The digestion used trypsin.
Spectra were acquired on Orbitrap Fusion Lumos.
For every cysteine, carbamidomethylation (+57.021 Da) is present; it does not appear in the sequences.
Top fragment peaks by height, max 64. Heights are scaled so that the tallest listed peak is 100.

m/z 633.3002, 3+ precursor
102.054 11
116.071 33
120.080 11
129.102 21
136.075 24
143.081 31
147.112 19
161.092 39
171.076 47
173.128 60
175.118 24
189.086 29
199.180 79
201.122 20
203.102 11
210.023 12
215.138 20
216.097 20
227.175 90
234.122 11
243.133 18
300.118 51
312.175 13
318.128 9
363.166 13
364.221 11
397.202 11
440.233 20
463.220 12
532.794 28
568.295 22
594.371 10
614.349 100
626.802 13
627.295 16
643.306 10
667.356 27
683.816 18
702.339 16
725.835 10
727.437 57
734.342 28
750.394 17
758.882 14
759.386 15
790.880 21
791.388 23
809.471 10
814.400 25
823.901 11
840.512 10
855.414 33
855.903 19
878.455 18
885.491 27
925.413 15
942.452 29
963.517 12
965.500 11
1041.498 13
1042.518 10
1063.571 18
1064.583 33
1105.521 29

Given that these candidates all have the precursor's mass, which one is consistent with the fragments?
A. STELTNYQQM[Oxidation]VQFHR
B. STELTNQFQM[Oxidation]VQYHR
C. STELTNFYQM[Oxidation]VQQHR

Answer: C
Ion types: b and y; matched: 9 for A, 9 for B and 15 for C.

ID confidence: confident, 99%
Fragment assignments: 102.054 = E immonium; 120.080 = F immonium; 136.075 = Y immonium; 161.092 = a2; 171.076 = b2-H2O; 175.118 = y1; 189.086 = b2; 300.118 = b3-H2O; 312.175 = y2; 318.128 = b3; 363.166 = internal-TNF; 440.233 = y3; 463.220 = y7-NH3++; 568.295 = y4; 626.802 = y9++; 627.295 = precursor-H2O+++; 667.356 = y5; 683.816 = y10++; 702.339 = y11-CH4SO++; 725.835 = y11-NH3++; 734.342 = y11++; 750.394 = y6-CH4SO; 758.882 = y12-CH4SO++; 759.386 = y12-CH4SO++ isotope; 790.880 = y12++; 791.388 = y12++ isotope; 814.400 = y6; 855.414 = y13++; 878.455 = y7-CH4SO; 925.413 = y7-NH3; 942.452 = y7; 1105.521 = y8